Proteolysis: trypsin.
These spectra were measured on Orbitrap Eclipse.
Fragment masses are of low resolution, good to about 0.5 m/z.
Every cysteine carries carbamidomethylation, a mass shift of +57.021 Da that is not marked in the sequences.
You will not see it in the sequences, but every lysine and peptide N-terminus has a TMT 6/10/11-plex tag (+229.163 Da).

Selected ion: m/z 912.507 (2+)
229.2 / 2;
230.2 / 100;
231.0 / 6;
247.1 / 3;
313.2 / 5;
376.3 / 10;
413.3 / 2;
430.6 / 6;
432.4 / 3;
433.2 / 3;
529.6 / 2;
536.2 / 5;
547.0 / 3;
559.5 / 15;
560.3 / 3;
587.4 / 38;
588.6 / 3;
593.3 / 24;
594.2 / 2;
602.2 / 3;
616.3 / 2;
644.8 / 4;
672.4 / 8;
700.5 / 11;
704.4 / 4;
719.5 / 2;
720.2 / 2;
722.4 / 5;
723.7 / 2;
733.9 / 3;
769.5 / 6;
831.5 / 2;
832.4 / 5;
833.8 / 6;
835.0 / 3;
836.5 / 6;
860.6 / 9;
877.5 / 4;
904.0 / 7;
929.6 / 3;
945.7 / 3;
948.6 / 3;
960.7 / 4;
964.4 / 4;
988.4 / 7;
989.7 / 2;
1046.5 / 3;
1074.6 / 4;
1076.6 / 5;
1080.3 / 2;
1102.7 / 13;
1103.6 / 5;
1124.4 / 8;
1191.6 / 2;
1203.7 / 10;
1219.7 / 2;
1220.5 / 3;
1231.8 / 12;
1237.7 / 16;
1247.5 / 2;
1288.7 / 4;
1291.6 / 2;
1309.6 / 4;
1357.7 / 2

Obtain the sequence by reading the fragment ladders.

Precursor m/z 912.507, charge 2+, neutral mass 1822.999 Da.

Take water plus a proton (19.018) as the start and read the y series from the C-terminus:
y1 376.3: +357.3 = K(+229.16)
y2 536.2: +159.9 = C(+57.02)
y3 593.3: +57.1 = G
y4 722.4: +129.1 = E
y5 836.5: +114.1 = N
y6 964.4: +127.9 = Q
y7 1124.4: +160.0 = C(+57.02)
y8 1237.7: +113.3 = L/I
Intact peptide (MH+) less the final y ion: 586.3 = K(+229.16) with the terminal +229.16

b ions in order from the N-terminus, measured from a proton (1.007):
b1 587.4: +586.4 = K(+229.16) with the terminal +229.16
b2 700.5: +113.1 = L/I
b3 860.6: +160.1 = C(+57.02)
b5 1102.7: +242.1 = a gap consistent with E + L/I, or N + Q
b6 1231.8: +129.1 = E
b7 1288.7: +56.9 = G
From the last b ion up to MH+ less water: 517.3 = a gap consistent with C(+57.02) + K(+229.16)

The peptide KLCQNEGCK is the match, with a theoretical mass of 1823.000 Da. Caveat: nothing in these steps tells L from I.

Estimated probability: 99%
Matched peaks: {"376.3": "y1", "536.2": "y2", "559.5": "a1", "587.4": "b1", "593.3": "y3", "594.2": "y3 iso1", "672.4": "a2", "700.5": "b2", "704.4": "y4-H2O", "722.4": "y4", "836.5": "y5", "860.6": "b3", "960.7": "a4", "964.4": "y6", "1074.6": "a5", "1102.7": "b5", "1103.6": "b5 iso1", "1124.4": "y7", "1203.7": "a6", "1219.7": "y8-H2O", "1231.8": "b6", "1237.7": "y8", "1288.7": "b7"}